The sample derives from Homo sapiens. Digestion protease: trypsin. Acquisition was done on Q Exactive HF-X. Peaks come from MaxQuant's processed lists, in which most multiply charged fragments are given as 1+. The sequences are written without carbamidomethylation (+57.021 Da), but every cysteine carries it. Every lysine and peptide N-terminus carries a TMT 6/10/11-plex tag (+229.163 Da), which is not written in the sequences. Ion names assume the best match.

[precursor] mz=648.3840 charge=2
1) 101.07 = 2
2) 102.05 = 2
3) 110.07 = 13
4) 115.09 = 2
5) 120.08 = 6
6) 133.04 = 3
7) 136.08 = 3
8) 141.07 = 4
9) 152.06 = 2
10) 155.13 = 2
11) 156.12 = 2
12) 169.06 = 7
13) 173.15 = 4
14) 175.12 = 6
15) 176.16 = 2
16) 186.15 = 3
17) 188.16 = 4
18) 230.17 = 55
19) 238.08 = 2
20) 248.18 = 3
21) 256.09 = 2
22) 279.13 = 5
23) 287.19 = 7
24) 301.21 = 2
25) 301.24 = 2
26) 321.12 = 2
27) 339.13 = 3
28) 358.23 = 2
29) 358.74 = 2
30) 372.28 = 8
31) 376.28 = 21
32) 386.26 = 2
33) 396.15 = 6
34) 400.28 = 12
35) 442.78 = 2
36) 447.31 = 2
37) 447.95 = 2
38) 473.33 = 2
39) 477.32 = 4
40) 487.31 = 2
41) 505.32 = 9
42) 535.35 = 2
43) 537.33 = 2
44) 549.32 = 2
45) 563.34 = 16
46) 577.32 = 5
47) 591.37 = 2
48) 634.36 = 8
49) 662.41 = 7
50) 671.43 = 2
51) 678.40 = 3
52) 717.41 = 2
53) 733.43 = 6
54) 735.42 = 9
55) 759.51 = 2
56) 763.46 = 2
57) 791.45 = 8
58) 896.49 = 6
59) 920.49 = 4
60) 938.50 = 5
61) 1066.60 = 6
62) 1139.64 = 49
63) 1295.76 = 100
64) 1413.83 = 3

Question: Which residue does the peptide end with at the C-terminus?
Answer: Lysine, i.e. K.

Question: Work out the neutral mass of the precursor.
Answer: Subtract 1.00728 from the m/z and multiply the result by 2: 1294.753 Da.

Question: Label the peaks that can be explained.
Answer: 376.28 (y1), 505.32 (y2), 634.36 (y3), 733.43 (y4), 896.49 (y5), 287.19 (b1), 400.28 (b2), 563.34 (b3), 662.41 (b4), 791.45 (b5), 920.49 (b6), 487.31 (y2-H2O), 372.28 (a2), 535.35 (a3), 763.46 (a5), 1295.76 (precursor), 102.05 (imm. E), 136.08 (imm. Y), 230.17 (cleaved tag)

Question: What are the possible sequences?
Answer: GLYVEEK
Probability correct: 0.99
Lower-ranked matches: n/a